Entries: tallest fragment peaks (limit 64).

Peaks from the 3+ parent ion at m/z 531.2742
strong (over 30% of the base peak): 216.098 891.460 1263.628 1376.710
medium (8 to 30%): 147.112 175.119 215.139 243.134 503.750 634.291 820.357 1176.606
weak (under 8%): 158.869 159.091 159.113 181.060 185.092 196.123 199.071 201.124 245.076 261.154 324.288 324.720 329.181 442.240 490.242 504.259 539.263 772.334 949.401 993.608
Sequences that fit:
- SQLSVAN(+0.98)GRESSSIR - almost certain
Molecular formula: C63H110N22O26 | Precursor error: +2.9 ppm | Intensity explained: 68%
Annotation: y1 175.119, y8 891.460, y9++ 503.750, y10++ 539.263, y11 1176.606, y12 1263.628, y13 1376.710, b2 216.098, b3 329.181, b2-NH3 199.071, int. LS 201.124

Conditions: Sample: Caenorhabditis elegans. Sample details: material: whole worm lysate, RNA bait pulldown; time: gravid adult; medium: NGM plates with E. coli HB101. The digestion used trypsin. Note that the instrument was Q Exactive. Fragment m/z values are singly charged equivalents where a charge could be assigned, and as recorded otherwise.